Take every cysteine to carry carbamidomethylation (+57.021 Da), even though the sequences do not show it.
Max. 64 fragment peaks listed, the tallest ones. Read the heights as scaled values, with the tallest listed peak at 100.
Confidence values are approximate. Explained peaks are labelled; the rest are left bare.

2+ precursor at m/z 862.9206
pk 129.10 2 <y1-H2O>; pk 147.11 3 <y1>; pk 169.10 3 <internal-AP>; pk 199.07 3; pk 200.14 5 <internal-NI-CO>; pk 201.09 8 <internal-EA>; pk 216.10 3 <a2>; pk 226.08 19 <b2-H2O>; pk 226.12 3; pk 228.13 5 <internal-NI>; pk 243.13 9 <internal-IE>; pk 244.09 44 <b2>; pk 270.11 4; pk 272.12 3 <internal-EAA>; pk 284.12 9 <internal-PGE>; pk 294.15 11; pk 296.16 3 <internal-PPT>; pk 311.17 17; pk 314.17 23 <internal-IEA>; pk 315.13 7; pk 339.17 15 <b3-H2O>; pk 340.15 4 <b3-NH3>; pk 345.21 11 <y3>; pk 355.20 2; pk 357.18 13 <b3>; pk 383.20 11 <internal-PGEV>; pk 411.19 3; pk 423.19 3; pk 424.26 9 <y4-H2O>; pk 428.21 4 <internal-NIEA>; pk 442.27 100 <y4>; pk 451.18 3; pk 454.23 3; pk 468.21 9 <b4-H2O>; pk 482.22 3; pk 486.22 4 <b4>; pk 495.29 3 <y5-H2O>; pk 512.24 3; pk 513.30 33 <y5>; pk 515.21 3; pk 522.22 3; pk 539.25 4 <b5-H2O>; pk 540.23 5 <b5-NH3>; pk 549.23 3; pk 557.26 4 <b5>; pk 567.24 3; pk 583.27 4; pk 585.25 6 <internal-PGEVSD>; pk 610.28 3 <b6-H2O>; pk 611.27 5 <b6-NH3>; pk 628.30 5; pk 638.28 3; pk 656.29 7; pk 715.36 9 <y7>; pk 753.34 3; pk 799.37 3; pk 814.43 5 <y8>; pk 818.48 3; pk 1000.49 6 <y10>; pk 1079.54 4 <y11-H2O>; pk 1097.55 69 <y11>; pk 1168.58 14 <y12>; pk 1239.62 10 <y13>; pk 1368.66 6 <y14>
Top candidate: ENIEAAPGEVSDAPPTK (near certain, 99%)
Calculated monoisotopic mass: 1723.8265 Da; Mass error: +0.1 ppm; Intensity explained: 83%; Bonds covered: 12 of 16; Neutral mass: 1723.827 Da

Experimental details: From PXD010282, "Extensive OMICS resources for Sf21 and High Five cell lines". Species listed for the study: Spodoptera frugiperda and Trichoplusia ni. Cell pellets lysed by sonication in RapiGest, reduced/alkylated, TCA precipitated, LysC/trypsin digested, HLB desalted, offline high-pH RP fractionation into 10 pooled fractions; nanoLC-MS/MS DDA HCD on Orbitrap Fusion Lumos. Recorded for this sample: strain: Sf21; material: cells; extract: tryptic peptides, high pH reversed-phase prefractionated; method: MaxQuant Andromeda peak list, HCD FTMS. Digestion protease: trypsin. Peaks come from MaxQuant's processed lists, in which most multiply charged fragments are given as 1+.